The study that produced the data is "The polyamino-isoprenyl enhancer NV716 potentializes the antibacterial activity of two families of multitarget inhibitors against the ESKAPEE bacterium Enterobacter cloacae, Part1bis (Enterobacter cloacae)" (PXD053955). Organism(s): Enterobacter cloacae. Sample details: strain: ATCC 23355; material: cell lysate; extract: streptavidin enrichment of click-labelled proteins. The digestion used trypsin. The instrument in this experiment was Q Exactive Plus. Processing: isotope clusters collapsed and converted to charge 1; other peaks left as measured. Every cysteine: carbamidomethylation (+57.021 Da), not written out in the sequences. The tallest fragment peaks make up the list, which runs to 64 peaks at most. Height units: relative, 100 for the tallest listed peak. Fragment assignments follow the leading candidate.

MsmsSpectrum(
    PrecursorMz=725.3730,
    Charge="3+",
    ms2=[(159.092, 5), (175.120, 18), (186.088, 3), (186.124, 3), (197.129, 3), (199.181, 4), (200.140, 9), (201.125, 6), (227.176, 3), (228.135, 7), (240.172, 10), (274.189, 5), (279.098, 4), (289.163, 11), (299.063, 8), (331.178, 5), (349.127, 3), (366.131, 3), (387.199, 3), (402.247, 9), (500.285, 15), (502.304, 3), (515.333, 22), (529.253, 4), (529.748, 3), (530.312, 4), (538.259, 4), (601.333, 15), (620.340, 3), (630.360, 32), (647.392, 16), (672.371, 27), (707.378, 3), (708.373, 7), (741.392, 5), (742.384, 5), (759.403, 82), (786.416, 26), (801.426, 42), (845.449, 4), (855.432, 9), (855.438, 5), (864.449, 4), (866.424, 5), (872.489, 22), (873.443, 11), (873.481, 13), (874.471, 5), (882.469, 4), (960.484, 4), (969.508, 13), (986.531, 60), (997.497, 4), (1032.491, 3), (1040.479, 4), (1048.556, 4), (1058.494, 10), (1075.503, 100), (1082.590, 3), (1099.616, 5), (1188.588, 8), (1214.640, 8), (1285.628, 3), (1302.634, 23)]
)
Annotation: 175.120 y1, 289.163 y2, 402.247 y3, 515.333 y4, 630.360 y5, 759.403 y6, 872.489 y7, 986.531 y8, 1099.616 y9, 1214.640 y10, 387.199 b3, 500.285 b4, 601.333 b5, 672.371 b6, 786.416 b7, 873.443 b8, 960.484 b9, 1075.503 b10, 538.259 b10^2+, 1188.588 b11, 1302.634 b12, 741.392 y6-18, 969.508 y8-17, 1082.590 y9-17, 855.432 b8-18, 529.253 b10-18^2+, 529.748 b10-17^2+, 845.449 a8, 186.088 internal AN, 199.181 internal LI-28, 200.140 internal IN-28, 227.176 internal LI, 228.135 internal IN
Best match: RTEITANSSDINIEDLINR
Chance of being right: 99%
Mods: none
Chemical formula: C89H152N28O35
Calculated mass: 2173.0975 Da
Mass error: -0.1 ppm
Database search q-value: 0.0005